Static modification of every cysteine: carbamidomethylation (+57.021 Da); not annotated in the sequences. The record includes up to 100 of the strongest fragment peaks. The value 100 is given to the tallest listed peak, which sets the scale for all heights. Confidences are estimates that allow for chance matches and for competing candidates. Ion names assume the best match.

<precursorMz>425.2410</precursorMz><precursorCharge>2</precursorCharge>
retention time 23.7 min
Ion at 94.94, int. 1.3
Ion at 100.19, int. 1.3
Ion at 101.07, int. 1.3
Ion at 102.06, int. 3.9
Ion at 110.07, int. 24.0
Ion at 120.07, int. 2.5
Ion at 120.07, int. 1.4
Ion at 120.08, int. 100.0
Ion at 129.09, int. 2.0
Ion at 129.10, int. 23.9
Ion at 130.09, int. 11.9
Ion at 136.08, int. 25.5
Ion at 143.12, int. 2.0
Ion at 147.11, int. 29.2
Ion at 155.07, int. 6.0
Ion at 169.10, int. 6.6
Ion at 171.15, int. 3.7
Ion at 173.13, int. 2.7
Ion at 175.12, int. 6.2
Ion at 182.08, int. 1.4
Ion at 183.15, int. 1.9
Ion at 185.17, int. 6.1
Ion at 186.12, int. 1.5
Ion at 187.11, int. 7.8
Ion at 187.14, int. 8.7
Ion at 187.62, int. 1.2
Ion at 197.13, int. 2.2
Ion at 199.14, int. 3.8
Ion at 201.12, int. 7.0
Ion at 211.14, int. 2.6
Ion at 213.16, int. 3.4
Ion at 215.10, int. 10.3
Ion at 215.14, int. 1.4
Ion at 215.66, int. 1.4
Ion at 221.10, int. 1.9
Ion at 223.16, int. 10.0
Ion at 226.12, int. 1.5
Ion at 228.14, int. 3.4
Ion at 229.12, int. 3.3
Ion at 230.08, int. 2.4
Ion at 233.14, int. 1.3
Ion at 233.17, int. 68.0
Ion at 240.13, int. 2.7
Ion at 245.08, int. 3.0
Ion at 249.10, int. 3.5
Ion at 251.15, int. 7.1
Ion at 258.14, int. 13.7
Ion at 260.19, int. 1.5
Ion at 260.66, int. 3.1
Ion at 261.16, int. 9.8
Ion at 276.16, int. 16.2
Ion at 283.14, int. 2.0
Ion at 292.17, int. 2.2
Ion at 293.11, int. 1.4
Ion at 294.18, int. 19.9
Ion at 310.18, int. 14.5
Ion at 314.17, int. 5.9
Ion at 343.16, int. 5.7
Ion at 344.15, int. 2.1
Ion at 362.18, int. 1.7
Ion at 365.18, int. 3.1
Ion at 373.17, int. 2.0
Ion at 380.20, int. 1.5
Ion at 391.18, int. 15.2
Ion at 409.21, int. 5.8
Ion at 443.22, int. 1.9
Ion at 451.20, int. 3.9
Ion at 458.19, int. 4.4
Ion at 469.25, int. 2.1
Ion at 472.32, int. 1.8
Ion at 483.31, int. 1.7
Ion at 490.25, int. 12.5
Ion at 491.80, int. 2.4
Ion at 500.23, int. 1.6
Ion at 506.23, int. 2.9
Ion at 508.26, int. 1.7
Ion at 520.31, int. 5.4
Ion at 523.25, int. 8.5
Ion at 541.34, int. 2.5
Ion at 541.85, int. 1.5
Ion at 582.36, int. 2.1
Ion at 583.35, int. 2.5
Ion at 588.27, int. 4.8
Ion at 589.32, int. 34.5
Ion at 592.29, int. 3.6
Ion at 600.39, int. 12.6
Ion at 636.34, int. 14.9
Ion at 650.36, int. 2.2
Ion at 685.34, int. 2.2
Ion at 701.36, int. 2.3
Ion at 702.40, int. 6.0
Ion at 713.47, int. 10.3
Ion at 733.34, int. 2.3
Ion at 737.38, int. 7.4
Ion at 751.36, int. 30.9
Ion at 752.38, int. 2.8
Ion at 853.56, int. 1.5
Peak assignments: 120.08 = imm. F | 233.17 = a2 | 589.32 = y5 | 147.11 = y1 | 129.10 = y1-H2O | 276.16 = y2 | 391.18 = y3 | 258.14 = y2-H2O | 490.25 = y4 | 130.09 = y1-NH3 | 215.10 = internal-VD | 261.16 = b2 | 187.11 = internal-VD-CO | 185.17 = internal-IV-CO | 702.40 = y6 | 314.17 = internal-VVD | 102.06 = imm. E | 199.14 = internal-VV | 171.15 = internal-VV-CO | 213.16 = internal-IV | 245.08 = internal-DE | 344.15 = internal-VDE | 373.17 = y3-H2O
Plausible peptides:
#1 FIVVDEK: high
Calculated mass: 848.4644 Da | Explained intensity: 52% | Bond coverage: 6 of 6 | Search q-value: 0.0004 | Precursor neutral mass: 848.467 Da

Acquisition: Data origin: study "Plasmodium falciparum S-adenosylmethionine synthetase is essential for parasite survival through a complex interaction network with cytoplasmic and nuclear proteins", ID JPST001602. Digestion was done with trypsin. Precursor fragmentation: HCD.